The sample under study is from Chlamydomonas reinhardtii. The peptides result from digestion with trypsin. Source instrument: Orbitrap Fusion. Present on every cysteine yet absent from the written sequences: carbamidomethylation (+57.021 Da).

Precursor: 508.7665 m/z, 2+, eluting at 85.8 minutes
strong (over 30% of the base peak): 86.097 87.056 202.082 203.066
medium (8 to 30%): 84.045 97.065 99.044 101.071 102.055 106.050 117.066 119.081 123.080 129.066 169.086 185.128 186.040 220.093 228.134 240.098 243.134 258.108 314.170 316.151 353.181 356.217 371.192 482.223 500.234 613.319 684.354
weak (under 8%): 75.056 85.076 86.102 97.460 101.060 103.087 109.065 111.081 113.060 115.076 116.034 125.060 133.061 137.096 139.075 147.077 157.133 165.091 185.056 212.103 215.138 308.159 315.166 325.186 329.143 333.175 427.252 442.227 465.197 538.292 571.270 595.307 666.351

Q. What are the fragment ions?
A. y1 106.050 | y2 220.093 | y3 333.175 | b2 258.108 | b3 371.192 | b4 500.234 | b5 613.319 | b6 684.354 | y2-H2O 202.082 | y2-NH3 203.066 | y3-H2O 315.166 | y3-NH3 316.151 | b2-H2O 240.098 | b3-H2O 353.181 | b4-H2O 482.223 | b5-H2O 595.307 | b6-H2O 666.351 | a1 102.055 | int. IA-CO 157.133 | int. IA 185.128 | int. LE-CO 215.138 | int. LN 228.134 | int. LE 243.134 | int. EIA 314.170 | int. LEI 356.217 | int. LEIA 427.252 | imm. E-H2O 84.045 | imm. L/I 86.097 | imm. N 87.056 | imm. Q 101.071

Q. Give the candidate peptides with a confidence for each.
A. EQLEIALNS (very high)

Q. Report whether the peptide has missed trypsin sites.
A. Count: 0.

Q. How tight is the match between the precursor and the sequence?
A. Theory gives m/z 508.7666; the error is then -0.1 ppm.

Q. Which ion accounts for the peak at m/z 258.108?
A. For m/z 258.108, the assignment is b2: the first 2 residues (EQ), charge 1+.

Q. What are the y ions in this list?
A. y1, y2 and y3.